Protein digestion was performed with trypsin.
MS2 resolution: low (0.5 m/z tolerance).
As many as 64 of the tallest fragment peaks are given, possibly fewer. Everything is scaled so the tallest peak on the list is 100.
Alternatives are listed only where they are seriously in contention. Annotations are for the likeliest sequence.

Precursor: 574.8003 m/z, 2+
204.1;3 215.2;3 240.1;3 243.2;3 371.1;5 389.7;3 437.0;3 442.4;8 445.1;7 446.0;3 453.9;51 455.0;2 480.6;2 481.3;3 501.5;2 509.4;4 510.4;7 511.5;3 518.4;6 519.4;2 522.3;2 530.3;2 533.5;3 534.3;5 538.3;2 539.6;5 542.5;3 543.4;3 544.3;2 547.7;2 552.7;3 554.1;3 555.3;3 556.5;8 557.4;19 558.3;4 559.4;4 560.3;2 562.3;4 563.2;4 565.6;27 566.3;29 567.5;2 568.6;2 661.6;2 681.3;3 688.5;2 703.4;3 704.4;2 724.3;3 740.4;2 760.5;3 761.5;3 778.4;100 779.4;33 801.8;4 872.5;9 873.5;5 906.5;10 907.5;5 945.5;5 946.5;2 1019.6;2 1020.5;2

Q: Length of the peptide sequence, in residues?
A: The peptide is 10 residues long.

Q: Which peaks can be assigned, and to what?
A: 204.1 is y2 +GK, 534.3 is y5 +SNE, 681.3 is y6 +F, 778.4 is y7 +P, 389.7 is y7++, 906.5 is y8 +K, 453.9 is y8++, 243.2 is b2 +LE, 945.5 is b8, 760.5 is y7-H2O, 215.2 is a2, 565.6 is p-H2O++, 779.4 is y7 isotope, 907.5 is y8 isotope, 946.5 is b8 isotope

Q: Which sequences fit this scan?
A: LEKPFSNEGK (0.99)

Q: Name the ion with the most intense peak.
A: The peak at m/z 778.4 comes from y7, that is, the last 7 residues (PFSNEGK), charge 1+.

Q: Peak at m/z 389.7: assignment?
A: Peak at m/z 389.7, assigned y7++: the last 7 residues (PFSNEGK), charge 2+.

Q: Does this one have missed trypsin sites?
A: Missed cleavages: none.